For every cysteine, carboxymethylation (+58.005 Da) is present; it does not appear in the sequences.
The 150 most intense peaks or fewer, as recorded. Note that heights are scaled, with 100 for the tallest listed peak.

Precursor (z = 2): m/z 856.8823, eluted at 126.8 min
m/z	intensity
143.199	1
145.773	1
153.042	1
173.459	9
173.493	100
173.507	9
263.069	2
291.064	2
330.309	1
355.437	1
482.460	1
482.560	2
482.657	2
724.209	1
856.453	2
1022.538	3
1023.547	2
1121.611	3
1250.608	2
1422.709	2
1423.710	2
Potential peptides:
- CEGDEVEDLYELLK [low, 60%]
Fragment matches:
1022.538 → y8
1121.611 → y9
1422.709 → y12
291.064 → b2
263.069 → a2
1023.547 → y8 M+1
1423.710 → y12 M+1

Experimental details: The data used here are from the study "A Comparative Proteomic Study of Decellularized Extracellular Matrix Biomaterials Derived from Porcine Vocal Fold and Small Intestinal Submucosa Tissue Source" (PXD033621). Sample origin: Sus scrofa. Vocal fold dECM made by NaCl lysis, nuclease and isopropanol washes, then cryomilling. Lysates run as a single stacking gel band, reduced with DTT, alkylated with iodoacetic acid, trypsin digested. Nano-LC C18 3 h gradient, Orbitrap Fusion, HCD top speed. Sample details: material: vocal fold; treatment: decellularized. The peptides come from proteins digested with trypsin. Run on Orbitrap Fusion.